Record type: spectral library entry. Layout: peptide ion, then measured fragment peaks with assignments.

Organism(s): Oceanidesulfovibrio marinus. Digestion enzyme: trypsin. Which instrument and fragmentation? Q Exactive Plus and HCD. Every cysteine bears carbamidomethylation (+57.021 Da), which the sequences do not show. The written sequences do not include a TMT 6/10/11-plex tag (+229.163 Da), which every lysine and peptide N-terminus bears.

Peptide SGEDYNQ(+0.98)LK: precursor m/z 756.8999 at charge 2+
> 173.149 0.04,
> 175.119 0.08,
> 175.156 0.04,
> 176.160 0.07,
> 188.160 0.04,
> 189.219 0.05,
> 189.345 0.04,
> 213.086 0.05,
> 220.786 0.12,
> 220.800 0.04,
> 227.114 0.05,
> 230.156 0.04,
> 230.170 1.00 whole tag,
> 239.095 0.04,
> 240.099 0.04,
> 248.180 0.12,
> 270.108 0.04,
> 289.208 0.04 a1,
> 292.183 0.04,
> 301.664 0.04,
> 317.201 0.13 b1,
> 318.163 0.04,
> 327.130 0.05,
> 329.238 0.11,
> 376.274 0.44 y1,
> 377.172 0.04,
> 384.151 0.06,
> 416.270 0.07,
> 423.162 0.04,
> 428.307 0.07,
> 441.172 0.13,
> 489.359 0.21 y2,
> 503.265 0.08 b3,
> 591.370 0.04,
> 607.344 0.05,
> 618.292 0.39 b4,
> 618.401 0.04 y3,
> 645.379 0.05,
> 685.383 0.10,
> 692.418 0.32,
> 693.401 0.28,
> 702.871 0.04,
> 703.365 0.15,
> 716.397 0.04,
> 724.391 0.06,
> 724.891 0.09,
> 725.402 0.33,
> 732.445 0.06 y4,
> 739.381 0.04,
> 740.370 0.04,
> 747.390 0.06,
> 747.898 0.18 p-H2O++,
> 748.394 0.25 p-NH3++,
> 895.403 0.04 b6,
> 895.509 0.20 y5,
> 1010.537 0.04 y6,
> 1024.437 0.10 b7,
> 1137.530 0.08 b8,
> 1196.602 0.06 y8,
> 1283.635 0.09,
> 1338.653 0.04,
> 1353.670 0.11,
> 1354.666 0.19,
> 1355.668 0.24
Posterior probability: 99%

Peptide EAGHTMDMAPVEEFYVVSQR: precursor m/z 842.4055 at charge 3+
> 110.071 0.04 imm(H),
> 136.076 0.03 imm(Y),
> 169.133 0.14 int(PV-CO),
> 175.119 0.05 y1,
> 197.128 0.09 int(PV),
> 230.170 0.06 whole tag,
> 244.092 0.06,
> 247.128 0.03,
> 298.671 0.04,
> 312.668 0.09 b4++,
> 326.170 0.06 int(PVE),
> 340.189 0.04,
> 341.178 0.03,
> 348.121 0.03 int(TMD),
> 349.194 0.03,
> 354.186 0.09 b5-H2O++,
> 363.192 0.19 b5++,
> 376.275 0.10,
> 390.209 0.08 y3,
> 393.197 0.03,
> 419.707 0.03 b6-H2O++,
> 428.712 0.04 b6++,
> 442.731 0.09,
> 451.737 0.03,
> 455.213 0.06 int(PVEE),
> 473.328 0.51,
> 475.222 0.05,
> 477.221 0.15 b7-H2O++,
> 485.724 0.04,
> 486.226 1.00 b7++,
> 487.270 0.04 b3,
> 489.277 0.07 y4,
> 501.271 0.08,
> 537.748 0.08,
> 542.740 0.04 b8-H2O++,
> 551.746 0.23 b8++,
> 578.259 0.06 b9-H2O++,
> 586.322 0.03,
> 587.265 0.25 b9++,
> 588.350 0.13 y5,
> 603.281 0.03,
> 624.330 0.07 b4,
> 635.791 0.03 b10++,
> 655.304 0.03,
> 676.845 0.05 y11++,
> 702.349 0.03,
> 751.412 0.13 y6,
> 785.386 0.04,
> 803.397 0.06,
> 898.477 0.08 y7,
> 902.466 0.13,
> 971.444 0.06 b7,
> 994.501 0.03,
> 1001.534 0.10,
> 1027.520 0.07 y8,
> 1102.484 0.06 b8,
> 1114.620 0.05,
> 1156.562 0.12 y9,
> 1171.643 0.03,
> 1173.520 0.11 b9,
> 1237.590 0.03,
> 1255.631 0.04 y10,
> 1352.683 0.29 y11,
> 1423.721 0.04 y12
Posterior probability: 99%